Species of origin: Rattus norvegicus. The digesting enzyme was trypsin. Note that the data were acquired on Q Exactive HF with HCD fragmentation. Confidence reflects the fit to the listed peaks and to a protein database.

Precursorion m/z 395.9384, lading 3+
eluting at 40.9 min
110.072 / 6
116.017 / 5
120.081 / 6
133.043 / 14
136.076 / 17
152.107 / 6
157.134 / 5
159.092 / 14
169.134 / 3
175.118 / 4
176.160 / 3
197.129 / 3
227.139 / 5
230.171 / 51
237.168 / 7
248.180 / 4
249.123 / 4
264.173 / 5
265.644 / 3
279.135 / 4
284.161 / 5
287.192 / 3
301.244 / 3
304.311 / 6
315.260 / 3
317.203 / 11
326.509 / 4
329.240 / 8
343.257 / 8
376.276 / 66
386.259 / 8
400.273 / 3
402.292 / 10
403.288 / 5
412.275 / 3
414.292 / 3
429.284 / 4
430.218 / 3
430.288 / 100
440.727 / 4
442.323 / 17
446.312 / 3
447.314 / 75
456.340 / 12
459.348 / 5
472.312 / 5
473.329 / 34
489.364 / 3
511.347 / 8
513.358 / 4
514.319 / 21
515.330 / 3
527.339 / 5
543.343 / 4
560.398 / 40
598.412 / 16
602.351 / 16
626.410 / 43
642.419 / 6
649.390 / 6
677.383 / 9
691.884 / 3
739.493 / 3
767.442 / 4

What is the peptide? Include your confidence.
1) [+229.1629]-SIPVLAK[+229.1629] | high

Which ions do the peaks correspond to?
430.29 = b2, 447.31 = y2, 376.28 = y1, 230.17 = intact tag, 626.41 = b4, 560.40 = y3, 598.41 = a4, 317.20 = b1, 402.29 = a2, 527.34 = b3, 412.28 = b2-H2O, 169.13 = internal PV-CO, 739.49 = b5, 197.13 = internal PV

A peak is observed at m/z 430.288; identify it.
Peak at m/z 430.288, assigned b2: the first 2 residues (SI), charge 1+.

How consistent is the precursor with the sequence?
Against the calculated m/z of 395.9372, the error is +3.0 ppm.

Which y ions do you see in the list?
y1, y2 and y3.